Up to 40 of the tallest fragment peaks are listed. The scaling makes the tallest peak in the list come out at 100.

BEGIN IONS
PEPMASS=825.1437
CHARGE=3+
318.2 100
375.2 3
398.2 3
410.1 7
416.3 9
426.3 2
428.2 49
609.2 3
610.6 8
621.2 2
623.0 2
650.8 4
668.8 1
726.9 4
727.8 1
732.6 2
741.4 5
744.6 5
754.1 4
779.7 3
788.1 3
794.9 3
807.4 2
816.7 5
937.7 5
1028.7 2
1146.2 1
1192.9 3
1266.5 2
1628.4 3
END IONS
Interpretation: NGTKKVINLNSNISQLNLLYVK
Certainty: 60%
Observed mass: 2472.409 Da
Fragment matches:
318.2  y(5)^2
375.2  y(6)^2
428.2  b(8)^2
610.6  b(6)-18
732.6  y(6)-17
741.4  b(7)
744.6  y(13)-18^2

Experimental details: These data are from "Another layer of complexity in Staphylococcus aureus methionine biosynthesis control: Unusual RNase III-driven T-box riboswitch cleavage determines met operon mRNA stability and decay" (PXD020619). The sample derives from Staphylococcus aureus subsp. aureus str. Newman. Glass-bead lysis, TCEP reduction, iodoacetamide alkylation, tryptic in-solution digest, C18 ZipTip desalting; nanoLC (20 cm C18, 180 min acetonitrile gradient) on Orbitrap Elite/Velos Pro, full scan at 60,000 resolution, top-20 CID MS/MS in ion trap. The protease here was trypsin. MS2 resolution: low (0.5 m/z tolerance).